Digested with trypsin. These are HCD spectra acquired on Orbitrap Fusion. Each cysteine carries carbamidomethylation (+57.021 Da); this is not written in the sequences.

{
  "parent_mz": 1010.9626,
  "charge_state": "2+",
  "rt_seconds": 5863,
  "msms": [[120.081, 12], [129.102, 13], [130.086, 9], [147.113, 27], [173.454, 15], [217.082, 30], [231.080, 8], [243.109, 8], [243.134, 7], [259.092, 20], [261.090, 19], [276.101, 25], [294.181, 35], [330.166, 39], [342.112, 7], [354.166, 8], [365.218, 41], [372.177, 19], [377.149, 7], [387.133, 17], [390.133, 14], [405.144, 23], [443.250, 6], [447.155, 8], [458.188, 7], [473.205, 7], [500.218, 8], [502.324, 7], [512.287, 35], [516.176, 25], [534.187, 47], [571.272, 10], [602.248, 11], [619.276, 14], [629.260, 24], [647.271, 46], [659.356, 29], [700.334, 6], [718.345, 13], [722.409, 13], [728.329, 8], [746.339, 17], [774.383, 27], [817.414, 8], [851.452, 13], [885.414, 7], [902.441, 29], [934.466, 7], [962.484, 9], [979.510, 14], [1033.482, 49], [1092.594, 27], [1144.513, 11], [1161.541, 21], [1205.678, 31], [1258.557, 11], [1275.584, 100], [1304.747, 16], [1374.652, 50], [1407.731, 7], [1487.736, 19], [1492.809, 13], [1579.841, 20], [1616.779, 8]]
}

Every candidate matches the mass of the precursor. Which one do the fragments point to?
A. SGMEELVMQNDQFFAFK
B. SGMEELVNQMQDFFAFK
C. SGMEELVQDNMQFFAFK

Candidate B: SGMEELVNQMQDFFAFK. Matched b and y fragment ions: 15 for A, 18 for B and 14 for C.

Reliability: high, 99%
Peak annotations:
ion	m/z
y10+	1275.584
y11+	1374.652
y8+	1033.482
b5+	534.187
b6+	647.271
y3+	365.218
y2+	294.181
y4+	512.287
y5+	659.356
y7+	902.441
y1+	147.113
y6+	774.383
b5-H2O+	516.176
b3+	276.101
b6-H2O+	629.260
b4+	405.144
y9+	1161.541
internal EE	259.092
internal EEL	372.177
internal ME	261.090
y12+	1487.736
b4-H2O+	387.133
b7+	746.339
internal MEE	390.133
a6+	619.276
y1-H2O+	129.102
a7+	718.345
Imm-F	120.081
y10-NH3+	1258.557
y9-NH3+	1144.513
y1-NH3+	130.086
b7-H2O+	728.329
internal NQ	243.109
internal EEL-H2O	354.166
y13+	1616.779
internal GMEE	447.155
y7-NH3+	885.414
internal EL	243.134
a4+	377.149